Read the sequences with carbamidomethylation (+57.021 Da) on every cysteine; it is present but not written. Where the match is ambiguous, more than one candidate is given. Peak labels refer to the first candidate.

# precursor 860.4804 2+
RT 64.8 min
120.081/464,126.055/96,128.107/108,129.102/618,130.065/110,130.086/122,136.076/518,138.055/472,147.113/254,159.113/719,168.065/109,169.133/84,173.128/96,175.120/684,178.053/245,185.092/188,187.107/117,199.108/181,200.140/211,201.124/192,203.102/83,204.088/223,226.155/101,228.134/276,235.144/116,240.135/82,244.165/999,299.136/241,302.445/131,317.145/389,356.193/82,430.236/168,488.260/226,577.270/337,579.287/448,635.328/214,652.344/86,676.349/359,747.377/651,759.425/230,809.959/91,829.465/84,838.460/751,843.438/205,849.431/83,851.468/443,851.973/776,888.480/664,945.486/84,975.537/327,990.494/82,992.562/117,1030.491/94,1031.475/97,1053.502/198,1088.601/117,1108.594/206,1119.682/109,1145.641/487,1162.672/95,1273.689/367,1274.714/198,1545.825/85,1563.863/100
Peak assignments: 175.120 y1; 652.344 y5; 992.562 y8; 1162.672 y10; 759.425 y13^2+; 809.959 y14^2+; 203.102 b2; 317.145 b3; 430.236 b4; 1545.825 b14; 488.260 y4-NH3; 635.328 y5-NH3; 975.537 y8-NH3; 1088.601 y9-NH3; 1145.641 y10-NH3; 1273.689 y11-NH3; 185.092 b2-H2O; 299.136 b3-H2O; 851.468 precursor-H2O^2+; 851.973 precursor-NH3^2+; 356.193 int. NIQ; 120.081 F immonium
Candidate: TTNIQGINLLFSSRR
Match probability: 99%
Modifications: none; Formula: C74H126N24O23; Error: +2.0 ppm; Matched intensity: 35%; Bond coverage: 8 of 14

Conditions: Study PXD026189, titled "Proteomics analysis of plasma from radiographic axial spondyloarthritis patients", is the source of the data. Source organism: Homo sapiens. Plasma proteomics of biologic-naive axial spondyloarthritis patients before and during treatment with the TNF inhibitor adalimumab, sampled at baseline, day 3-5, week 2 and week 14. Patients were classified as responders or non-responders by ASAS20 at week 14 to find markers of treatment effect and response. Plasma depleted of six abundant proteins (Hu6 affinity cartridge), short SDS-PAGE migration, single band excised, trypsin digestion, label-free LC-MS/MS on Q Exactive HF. The sample: material: depleted plasma; treatment: adalimumab; clinical group: axial spondyloarthritis, non-responder. Protein digestion was performed with trypsin. The experiment used Q Exactive HF as its mass spectrometer.